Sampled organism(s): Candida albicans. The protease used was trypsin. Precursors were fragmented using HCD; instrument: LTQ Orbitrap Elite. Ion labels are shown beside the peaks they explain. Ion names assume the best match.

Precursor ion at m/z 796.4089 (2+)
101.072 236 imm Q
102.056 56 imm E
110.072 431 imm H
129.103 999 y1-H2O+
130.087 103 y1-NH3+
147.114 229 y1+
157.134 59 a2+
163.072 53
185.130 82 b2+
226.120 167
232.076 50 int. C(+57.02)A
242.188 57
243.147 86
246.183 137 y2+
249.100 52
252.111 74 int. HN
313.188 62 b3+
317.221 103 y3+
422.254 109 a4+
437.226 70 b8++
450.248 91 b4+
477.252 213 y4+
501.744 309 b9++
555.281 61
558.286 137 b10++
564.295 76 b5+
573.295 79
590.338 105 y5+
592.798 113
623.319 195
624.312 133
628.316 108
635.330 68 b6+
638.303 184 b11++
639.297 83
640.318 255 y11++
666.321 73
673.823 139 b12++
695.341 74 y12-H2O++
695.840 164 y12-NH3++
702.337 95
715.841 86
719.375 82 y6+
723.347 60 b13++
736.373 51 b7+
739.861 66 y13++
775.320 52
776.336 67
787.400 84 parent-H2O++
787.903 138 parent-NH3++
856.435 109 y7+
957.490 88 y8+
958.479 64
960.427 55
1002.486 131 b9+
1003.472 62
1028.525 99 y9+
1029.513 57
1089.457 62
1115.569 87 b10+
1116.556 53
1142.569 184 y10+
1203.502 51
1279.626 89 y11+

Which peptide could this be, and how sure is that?
LAQHNATHEIC(+57.02)AVK - high, 99%
Looks chimeric with: SDIKEEEEENKVSG, charge 2, m/z 796.87; its peaks: y2+ (163.072) | b5+ (573.295) | b6+ (702.337) | b8+ (960.427) | b9+ (1089.457) | b10+ (1203.502)